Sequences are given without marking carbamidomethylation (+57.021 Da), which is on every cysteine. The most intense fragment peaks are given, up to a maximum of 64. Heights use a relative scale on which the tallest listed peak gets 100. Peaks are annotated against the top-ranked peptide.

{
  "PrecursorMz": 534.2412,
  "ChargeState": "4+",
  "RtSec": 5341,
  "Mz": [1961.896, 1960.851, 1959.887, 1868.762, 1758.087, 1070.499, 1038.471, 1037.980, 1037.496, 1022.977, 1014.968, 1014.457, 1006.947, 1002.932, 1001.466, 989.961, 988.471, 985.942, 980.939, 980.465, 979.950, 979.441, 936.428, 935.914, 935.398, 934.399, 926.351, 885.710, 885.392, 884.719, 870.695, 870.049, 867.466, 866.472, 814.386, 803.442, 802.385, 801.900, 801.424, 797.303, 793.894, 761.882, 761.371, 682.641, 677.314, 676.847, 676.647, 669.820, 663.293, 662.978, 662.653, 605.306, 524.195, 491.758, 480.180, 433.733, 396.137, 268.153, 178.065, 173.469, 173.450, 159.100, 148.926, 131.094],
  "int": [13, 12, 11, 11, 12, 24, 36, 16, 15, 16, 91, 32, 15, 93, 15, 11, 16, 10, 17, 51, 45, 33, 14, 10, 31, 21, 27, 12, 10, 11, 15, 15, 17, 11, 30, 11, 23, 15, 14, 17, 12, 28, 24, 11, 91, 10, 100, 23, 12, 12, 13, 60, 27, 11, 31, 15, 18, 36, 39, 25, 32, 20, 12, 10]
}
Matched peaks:
  131.09 z1
  268.15 z2
  866.47 z7
  433.73 z7 2+
  605.31 z10 2+
  669.82 z11 2+
  935.91 z15 2+
  979.44 z16 2+
  178.07 c1
  396.14 c3
  524.20 c4
  797.30 c6
  926.35 c7
  934.40 c15 2+
  1002.93 c16 2+
  867.47 z7+H
  979.95 z16 2+ M+1
Possible identities:
1. CSMQCLEEVDALEERHK - 99%
Molecular formula: C85H140N26O32S3; Precursor error: +3.2 ppm; Bond coverage: 9 of 16; Protein: Thiopurine S-methyltransferase (Tpmt, O55060); Position in protein: 207-223; Neutral mass: 2132.936 Da; Stretches of unproven order: C5-L6, E8-D10, A11-R15

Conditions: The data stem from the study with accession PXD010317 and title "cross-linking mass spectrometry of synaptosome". The sample originates from Mus musculus. Sample details: run type: fraction series; strain: C57BL/6; material: cerebellum; extract: synaptosome fraction; treatment: DSSO cross-linking; fraction: SCX fraction 19. Enzymatic digestion was performed using trypsin. Mass spectrometer LTQ Orbitrap Elite, fragmentation ETD.